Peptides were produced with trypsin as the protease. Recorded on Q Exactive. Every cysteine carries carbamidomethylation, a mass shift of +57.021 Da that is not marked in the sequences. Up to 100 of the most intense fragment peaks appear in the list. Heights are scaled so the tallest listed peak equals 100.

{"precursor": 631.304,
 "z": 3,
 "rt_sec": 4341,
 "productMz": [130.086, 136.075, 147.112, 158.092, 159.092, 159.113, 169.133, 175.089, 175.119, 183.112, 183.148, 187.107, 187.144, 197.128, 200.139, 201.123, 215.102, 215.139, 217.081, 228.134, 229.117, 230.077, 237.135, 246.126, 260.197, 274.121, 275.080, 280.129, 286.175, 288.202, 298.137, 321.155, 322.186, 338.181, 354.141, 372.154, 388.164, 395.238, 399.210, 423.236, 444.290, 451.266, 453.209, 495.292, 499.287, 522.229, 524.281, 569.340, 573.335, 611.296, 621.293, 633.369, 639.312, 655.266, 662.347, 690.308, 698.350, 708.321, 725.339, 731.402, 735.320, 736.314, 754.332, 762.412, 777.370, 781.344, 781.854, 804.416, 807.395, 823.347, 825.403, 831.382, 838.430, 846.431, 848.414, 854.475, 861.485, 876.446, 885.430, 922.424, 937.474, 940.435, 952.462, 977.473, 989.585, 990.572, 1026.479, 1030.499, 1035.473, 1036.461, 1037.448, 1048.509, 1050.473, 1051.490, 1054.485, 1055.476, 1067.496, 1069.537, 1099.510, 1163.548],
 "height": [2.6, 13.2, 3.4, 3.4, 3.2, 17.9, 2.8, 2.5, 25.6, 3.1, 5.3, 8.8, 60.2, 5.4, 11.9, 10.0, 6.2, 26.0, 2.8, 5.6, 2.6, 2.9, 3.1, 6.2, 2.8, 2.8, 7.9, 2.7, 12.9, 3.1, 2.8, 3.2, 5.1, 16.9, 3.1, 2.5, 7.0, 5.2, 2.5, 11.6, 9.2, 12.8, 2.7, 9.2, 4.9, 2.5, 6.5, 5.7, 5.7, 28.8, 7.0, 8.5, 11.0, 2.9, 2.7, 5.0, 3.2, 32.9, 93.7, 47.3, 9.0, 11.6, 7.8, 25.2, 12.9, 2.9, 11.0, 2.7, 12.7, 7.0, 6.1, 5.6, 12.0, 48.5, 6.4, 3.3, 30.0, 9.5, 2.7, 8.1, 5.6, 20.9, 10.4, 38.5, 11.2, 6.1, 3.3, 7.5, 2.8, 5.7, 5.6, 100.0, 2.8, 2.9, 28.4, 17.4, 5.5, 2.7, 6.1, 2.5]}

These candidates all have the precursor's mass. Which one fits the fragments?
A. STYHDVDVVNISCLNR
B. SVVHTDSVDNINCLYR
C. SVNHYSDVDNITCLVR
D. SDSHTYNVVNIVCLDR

Selected: B, SVVHTDSVDNINCLYR.

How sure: 0.99
Peaks accounted for: 175.119 y1; 338.181 y2; 451.266 y3; 611.296 y4; 725.339 y5; 838.430 y6; 952.462 y7; 1067.496 y8; 187.107 b2; 286.175 b3; 423.236 b4; 524.281 b5; 639.312 b6; 825.403 b8; 940.435 b9; 1054.485 b10; 158.092 y1-17; 321.155 y2-17; 1050.473 y8-17; 621.293 b6-18; 708.321 b7-18; 807.395 b8-18; 922.424 b9-18; 1036.461 b10-18; 1037.448 b10-17; 159.113 a2; 395.238 a4; 1026.479 a10; 354.141 int(HTD); 388.164 int(INC); 453.209 int(VHTD); 136.075 imm(Y)
Looks chimeric with: DGVKVETFPLR/2 at m/z 630.85, with 288.202 y2; 499.287 b5; 633.369 y5; 762.412 y6; 861.485 y7; 876.446 b8